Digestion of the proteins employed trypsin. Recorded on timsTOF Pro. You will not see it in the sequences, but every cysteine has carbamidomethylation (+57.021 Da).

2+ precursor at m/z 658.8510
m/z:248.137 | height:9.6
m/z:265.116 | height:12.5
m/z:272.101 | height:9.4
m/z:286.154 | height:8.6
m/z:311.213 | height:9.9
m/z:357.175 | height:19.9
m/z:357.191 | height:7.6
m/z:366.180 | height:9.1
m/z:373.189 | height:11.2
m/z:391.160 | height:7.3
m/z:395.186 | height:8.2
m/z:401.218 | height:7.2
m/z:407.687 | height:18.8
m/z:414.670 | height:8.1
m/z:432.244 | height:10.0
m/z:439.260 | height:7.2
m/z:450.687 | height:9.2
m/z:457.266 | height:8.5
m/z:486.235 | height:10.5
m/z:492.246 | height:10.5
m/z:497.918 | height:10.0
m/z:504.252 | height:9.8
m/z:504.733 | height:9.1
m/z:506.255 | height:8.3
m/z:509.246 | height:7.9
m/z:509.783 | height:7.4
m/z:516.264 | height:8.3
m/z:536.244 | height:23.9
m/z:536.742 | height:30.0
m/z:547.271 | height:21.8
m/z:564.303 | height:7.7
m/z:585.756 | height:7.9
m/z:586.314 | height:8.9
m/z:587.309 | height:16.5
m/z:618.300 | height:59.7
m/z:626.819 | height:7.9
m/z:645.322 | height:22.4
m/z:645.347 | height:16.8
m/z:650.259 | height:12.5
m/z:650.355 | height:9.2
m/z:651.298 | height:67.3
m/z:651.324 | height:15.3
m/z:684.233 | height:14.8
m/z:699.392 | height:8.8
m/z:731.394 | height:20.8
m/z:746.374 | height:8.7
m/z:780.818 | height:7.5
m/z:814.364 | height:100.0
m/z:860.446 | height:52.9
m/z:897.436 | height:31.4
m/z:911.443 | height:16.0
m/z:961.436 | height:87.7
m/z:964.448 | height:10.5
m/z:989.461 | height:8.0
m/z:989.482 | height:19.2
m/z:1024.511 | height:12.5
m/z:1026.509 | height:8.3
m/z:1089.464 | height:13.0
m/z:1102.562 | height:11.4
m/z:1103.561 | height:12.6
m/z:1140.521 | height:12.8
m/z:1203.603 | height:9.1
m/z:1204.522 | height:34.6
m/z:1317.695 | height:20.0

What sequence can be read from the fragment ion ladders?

Precursor at m/z 658.8510 and 2+, hence neutral mass 1315.687 Da.

y series, read from the C-terminus, beginning at water plus a proton (19.018):
y ion 432.244: +413.226 = an unassigned stretch
y ion 547.271: +115.027 = perhaps D
y ion 618.300: +71.029 = A
y ion 731.394: +113.094 = L/I
y ion 860.446: +129.052 = E
y ion 989.482: +129.036 = E
y ion 1102.562: +113.080 = L/I
y ion 1203.603: +101.041 = T
From the end of the y ladder to the whole peptide (MH+): 113.09 = L/I

b ladder, starting at 1.007 for a proton, read from the N-terminus:
b ion 457.266: +456.259 = an unassigned stretch
b ion 586.314: +129.048 = E
b ion 699.392: +113.078 = L/I

Together the steps give LTLEELA<115.027><413.226>, with each open stretch written as its mass. L is written for L/I.

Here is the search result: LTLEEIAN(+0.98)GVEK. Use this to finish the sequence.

Gap 115.027 -> N(+0.98) (115.027)
Gap 413.226 -> GVEK (413.227)
Peptide mass: 1315.687 Da (calculated).

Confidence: 0.99
Fragment ions: int IAN(+0.98)G = 357.175, y(7)-H2O++ = 357.191, y(4) = 432.244, b(4)-H2O = 439.260, b(4) = 457.266, y(9)-H2O++ = 486.235, y(5) = 547.271, b(5) = 586.314, y(6) = 618.300, b(6) = 699.392, y(7) = 731.394, y(8) = 860.446, y(9) = 989.482, b(10)-NH3 = 1024.511, y(10) = 1102.562, y(10) iso1 = 1103.561, y(11) = 1203.603